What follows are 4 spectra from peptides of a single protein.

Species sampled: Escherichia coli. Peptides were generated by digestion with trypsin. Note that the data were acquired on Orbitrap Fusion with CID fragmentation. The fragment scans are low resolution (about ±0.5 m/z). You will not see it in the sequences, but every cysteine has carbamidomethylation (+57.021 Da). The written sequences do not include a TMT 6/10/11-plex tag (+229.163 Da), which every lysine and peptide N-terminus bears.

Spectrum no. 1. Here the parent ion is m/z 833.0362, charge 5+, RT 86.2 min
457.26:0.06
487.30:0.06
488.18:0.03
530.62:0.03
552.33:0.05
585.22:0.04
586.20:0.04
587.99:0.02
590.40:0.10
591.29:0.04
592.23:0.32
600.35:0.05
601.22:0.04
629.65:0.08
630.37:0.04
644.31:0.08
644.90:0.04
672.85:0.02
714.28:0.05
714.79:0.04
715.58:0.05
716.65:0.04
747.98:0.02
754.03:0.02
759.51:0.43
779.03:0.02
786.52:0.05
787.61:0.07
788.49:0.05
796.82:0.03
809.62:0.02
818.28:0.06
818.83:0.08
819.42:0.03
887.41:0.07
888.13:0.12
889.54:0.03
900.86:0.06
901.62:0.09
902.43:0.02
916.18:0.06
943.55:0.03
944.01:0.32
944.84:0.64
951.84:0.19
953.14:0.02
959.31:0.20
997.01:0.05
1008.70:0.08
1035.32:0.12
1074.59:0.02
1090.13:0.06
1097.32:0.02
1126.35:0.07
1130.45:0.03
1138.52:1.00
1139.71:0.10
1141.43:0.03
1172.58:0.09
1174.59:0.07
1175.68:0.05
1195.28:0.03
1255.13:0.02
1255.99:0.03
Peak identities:
951.84  y16^2
1138.52  y19^2 +PYI
759.51  y19^3
959.31  y22^3 +EKL
1035.32  y24^3 +DI
590.40  b3 +FNV
786.52  b5 +PV
1174.59  b9
644.31  b10^2 +I
944.01  b13^2 +EKL
1172.58  b17-H2O^2 or b17-NH3^2
591.29  b3 iso1
1175.68  b9 iso1
Rank 1: FNVPVSDADIEKLPYITFPEGSEEHTYLHAQR
Confidence: 0.98

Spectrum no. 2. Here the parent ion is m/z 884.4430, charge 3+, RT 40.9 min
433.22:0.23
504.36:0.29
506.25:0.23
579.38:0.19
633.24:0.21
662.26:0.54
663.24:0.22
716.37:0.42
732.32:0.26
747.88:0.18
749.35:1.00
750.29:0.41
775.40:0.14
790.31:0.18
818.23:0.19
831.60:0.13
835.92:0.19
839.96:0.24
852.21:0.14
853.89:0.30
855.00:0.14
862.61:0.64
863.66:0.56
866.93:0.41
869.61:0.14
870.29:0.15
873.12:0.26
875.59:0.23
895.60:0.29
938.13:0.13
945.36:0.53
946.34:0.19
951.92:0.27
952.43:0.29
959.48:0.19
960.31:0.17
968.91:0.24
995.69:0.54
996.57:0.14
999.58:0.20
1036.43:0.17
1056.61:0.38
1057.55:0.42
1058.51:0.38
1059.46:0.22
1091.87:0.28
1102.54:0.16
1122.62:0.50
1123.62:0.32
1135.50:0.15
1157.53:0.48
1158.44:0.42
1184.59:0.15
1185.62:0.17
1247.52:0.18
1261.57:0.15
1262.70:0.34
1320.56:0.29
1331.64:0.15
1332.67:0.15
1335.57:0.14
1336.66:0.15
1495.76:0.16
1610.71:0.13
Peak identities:
662.26  y6
749.35  y7 +S
862.61  y8 +I
999.58  y9 +H
1056.61  y10 +G
1184.59  y11 +Q
1331.64  y12 +F
747.88  y13^2 +Y
853.89  y15^2 +LV
968.91  y18^2 +GGD
716.37  b4
945.36  b7 +GGD
1157.53  b9 +LV
579.38  b9^2
1320.56  b10 +Y
895.60  b14^2
952.43  b15^2 +I
995.69  b16^2 +S
732.32  y7-NH3
959.48  y18-H2O^2
663.24  y6 iso1
750.29  y7 iso1
946.34  b7 iso1
1158.44  b9 iso1
1332.67  y12 iso1
Rank 1: NEQDGGDLVYFQGHISPGVYAR
Confidence: 0.99

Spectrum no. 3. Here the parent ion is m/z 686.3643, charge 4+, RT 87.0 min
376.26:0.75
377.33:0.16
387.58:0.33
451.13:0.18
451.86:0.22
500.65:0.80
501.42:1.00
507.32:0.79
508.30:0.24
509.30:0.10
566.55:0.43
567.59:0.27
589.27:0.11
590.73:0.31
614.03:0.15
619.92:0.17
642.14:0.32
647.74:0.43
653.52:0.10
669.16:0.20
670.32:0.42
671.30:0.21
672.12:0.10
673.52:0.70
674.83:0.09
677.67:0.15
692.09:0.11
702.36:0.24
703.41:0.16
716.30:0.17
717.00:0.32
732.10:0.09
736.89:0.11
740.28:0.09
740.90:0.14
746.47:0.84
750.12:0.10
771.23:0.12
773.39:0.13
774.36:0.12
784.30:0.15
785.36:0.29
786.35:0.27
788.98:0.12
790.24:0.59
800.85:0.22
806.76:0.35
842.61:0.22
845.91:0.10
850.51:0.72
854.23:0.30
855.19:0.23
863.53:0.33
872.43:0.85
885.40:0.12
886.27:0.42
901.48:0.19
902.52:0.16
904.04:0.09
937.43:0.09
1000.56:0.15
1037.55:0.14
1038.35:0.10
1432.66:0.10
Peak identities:
376.26  y1 +K
507.32  y2 +M
670.32  y3 +Y
785.36  y4 +D
886.27  y5 +T
692.09  y11^2
806.76  y13^2 +ND
589.27  b3 +VPY
702.36  b4 +I
773.39  b5 +A
901.48  b6 +Q
1000.56  b7 +V
716.30  b11^2
800.85  b13^2 +PA
885.40  b15^2 +VA
377.33  y1 iso1
508.30  y2 iso1
671.30  y3 iso1
Rank 1: VPYIAQVMNDAPAVASTDYMK
Confidence: 0.99

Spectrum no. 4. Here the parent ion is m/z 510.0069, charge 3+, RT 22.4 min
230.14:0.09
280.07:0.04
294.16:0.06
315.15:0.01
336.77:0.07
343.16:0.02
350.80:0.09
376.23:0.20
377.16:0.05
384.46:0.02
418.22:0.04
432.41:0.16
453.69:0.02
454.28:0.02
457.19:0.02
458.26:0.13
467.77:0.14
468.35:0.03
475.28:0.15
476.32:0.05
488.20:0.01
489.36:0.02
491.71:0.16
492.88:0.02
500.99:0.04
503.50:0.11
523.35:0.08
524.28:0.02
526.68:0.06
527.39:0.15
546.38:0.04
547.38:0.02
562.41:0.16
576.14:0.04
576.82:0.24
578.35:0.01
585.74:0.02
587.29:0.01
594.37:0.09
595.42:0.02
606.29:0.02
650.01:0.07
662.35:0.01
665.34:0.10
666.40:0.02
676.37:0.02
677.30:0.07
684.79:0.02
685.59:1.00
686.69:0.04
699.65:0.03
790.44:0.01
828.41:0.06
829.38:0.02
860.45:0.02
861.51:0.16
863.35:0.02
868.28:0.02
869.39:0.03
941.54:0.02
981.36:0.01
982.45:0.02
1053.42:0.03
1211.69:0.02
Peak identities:
376.23  y1 +K
523.35  y2 +F
594.37  y3 +A
665.34  y4 +A
828.41  y5 +Y
941.54  y6 +I
294.16  b1^2 +K
350.80  b2^2 +I
432.41  b3^2 +Y
467.77  b4^2 +A
503.50  b5^2 +A
576.82  b6^2 +F
377.16  y1 iso1
524.28  y2 iso1
595.42  y3 iso1
666.40  y4 iso1
829.38  y5 iso1
Rank 1: KIYAAFK
Confidence: 0.99

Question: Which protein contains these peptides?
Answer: Pyruvate dehydrogenase E1 component (aceE, P0AFG9).

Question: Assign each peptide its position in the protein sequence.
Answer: NEQDGGDLVYFQGHISPGVYAR (130-151), KIYAAFK (369-375), FNVPVSDADIEKLPYITFPEGSEEHTYLHAQR (425-456), VPYIAQVMNDAPAVASTDYMK (786-806).

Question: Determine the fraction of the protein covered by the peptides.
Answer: The protein has 887 residues and they cover 82 of them (9%).